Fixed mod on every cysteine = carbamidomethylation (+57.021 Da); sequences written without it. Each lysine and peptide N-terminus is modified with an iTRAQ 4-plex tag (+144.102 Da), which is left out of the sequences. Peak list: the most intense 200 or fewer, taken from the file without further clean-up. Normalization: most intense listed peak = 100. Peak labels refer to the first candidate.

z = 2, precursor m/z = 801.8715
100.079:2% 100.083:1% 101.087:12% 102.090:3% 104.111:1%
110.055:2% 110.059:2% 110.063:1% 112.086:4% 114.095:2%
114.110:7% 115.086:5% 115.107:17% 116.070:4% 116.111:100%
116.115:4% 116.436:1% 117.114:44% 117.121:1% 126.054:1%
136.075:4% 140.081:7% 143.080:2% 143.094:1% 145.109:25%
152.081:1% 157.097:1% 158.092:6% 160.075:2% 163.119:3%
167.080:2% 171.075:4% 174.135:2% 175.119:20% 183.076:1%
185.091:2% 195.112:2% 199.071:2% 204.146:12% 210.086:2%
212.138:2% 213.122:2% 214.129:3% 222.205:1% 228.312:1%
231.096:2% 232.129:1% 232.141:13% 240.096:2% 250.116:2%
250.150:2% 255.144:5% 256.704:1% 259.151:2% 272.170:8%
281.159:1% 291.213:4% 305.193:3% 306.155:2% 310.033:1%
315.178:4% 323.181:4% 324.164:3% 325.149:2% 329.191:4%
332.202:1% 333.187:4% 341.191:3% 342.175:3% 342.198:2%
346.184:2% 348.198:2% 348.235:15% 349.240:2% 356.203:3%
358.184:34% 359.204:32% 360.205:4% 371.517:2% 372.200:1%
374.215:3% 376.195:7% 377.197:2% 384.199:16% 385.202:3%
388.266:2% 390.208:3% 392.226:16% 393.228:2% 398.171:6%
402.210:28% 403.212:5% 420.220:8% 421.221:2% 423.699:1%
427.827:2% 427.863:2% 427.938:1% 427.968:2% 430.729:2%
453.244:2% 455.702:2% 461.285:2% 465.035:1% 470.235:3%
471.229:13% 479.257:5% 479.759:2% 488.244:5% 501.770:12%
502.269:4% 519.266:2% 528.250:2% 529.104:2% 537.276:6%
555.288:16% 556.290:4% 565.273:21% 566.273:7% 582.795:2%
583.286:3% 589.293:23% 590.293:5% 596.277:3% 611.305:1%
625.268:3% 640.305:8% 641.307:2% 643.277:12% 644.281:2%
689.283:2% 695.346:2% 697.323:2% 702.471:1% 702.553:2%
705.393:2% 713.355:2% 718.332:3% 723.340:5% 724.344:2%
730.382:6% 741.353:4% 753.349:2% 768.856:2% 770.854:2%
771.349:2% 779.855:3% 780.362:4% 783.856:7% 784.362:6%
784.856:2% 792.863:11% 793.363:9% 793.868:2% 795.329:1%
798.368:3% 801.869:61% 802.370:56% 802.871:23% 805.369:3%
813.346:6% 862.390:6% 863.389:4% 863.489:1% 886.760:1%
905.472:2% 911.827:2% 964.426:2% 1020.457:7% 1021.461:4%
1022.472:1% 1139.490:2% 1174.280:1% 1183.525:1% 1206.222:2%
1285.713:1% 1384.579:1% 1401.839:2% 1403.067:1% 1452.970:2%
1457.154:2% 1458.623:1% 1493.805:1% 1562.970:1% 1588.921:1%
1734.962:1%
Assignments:
* 175.12 = y1 +R
* 272.17 = y2 +P
* 359.20 = y3 +S
* 488.24 = y4 +E
* 589.29 = y5 +T
* 718.33 = y6 +E
* 805.37 = y7 +S
* 862.39 = y8 +G
* 1020.46 = y10 +GT
* 1183.53 = y11 +Y
* 232.14 = b1 +S
* 333.19 = b2 +T
* 420.22 = b3 +S
* 583.29 = b4 +Y
* 640.31 = b5 +G
* 741.35 = b6 +T
* 798.37 = b7 +G
* 158.09 = y1-NH3
* 255.14 = y2-NH3
* 341.19 = y3-H2O
* 342.18 = y3-NH3
* 470.24 = y4-H2O
* 315.18 = b2-H2O
* 402.21 = b3-H2O
* 565.27 = b4-H2O
* 723.34 = b6-H2O
* 780.36 = b7-H2O
* 204.15 = a1
* 305.19 = a2
* 392.23 = a3
* 555.29 = a4
* 713.36 = a6
* 792.86 = prec-H2O++
* 801.87 = prec++
* 157.10 = internal SP-CO
* 167.08 = internal SP-H2O
* 185.09 = internal SP
* 231.10 = internal ET
* 112.09 = immonium R-NH3
* 136.08 = immonium Y
* 145.11 = tag ion
* 114.11 = reporter ion
* 115.11 = reporter ion
* 116.11 = reporter ion
* 116.12 = reporter ion
* 117.11 = reporter ion
* 117.12 = reporter ion
* 360.21 = y3 isotope
* 393.23 = a3 isotope
* 403.21 = b3-H2O isotope
* 421.22 = b3 isotope
* 556.29 = a4 isotope
* 566.27 = b4-H2O isotope
* 590.29 = y5 isotope
* 641.31 = b5 isotope
* 724.34 = b6-H2O isotope
* 793.36 = prec-H2O++ isotope
* 793.87 = prec-H2O++ 2nd isotope
* 802.37 = prec++ isotope
* 802.87 = prec++ 2nd isotope
* 863.39 = y8 isotope
* 1021.46 = y10 isotope
* 1022.47 = y10 2nd isotope
Candidates, best first:
1) STSYGTGSETESPR (confidence 99%)
Molecular formula: C62[13C]3H103N18[15N]O28; Monoisotopic mass: 1601.7291 Da; Error: -0.4 ppm; Matched intensity: 65%; Bonds covered: 13 of 13; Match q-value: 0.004; Source protein: Fibrinogen alpha chain (FGA, P02671); Protein's organism: Homo sapiens; Measured neutral mass: 1601.728 Da

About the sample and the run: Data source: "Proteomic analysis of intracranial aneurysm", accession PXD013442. The sample originates from Homo sapiens. Conditions of this sample: material: brain vessel tissue; groups in itraq mix: control and three intracranial aneurysm subgroups (pooled). Digestion: trypsin. Mass spectrometer: LTQ Orbitrap. Fragmentation method: HCD.